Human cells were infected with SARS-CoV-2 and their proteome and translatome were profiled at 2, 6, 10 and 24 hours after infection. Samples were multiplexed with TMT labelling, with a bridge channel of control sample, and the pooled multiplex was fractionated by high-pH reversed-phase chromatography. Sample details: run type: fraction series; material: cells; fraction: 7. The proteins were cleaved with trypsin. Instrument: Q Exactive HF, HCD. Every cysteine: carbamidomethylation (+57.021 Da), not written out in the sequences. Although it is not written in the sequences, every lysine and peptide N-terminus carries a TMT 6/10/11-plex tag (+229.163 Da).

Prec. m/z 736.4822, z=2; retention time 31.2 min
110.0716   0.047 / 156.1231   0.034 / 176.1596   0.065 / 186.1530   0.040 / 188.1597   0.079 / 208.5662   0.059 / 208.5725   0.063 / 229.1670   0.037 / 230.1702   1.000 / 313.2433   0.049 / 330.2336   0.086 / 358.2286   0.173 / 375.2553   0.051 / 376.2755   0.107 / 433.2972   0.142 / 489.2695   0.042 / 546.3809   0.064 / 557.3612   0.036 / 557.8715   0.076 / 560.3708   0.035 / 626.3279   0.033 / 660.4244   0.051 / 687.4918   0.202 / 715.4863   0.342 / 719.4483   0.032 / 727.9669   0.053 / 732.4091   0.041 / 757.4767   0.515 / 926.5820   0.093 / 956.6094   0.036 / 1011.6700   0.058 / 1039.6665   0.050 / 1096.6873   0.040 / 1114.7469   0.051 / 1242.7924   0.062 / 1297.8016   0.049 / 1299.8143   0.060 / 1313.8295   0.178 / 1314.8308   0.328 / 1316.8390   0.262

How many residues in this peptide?
Its length is 7 residues.

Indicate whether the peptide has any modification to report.
The answer is no.

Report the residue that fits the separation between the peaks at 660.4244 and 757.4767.
The residue matching the gap of 97.0523 is proline (P), residue mass 97.0528.

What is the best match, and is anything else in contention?
QKPNLGK
Match confidence: confident
Next best: none found

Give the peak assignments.
230.1702,tag ion
330.2336,a1
358.2286,b1
376.2755,y1
433.2972,y2
546.3809,y3
557.8715,y6++
660.4244,y4
687.4918,a2
715.4863,b2
727.9669,precursor-NH3++
757.4767,y5
926.5820,b4
1011.6700,a5
1039.6665,b5
1096.6873,b6

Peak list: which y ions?
y1, y2, y3, y4, y5 and y6.

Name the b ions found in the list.
b1, b2, b4, b5 and b6.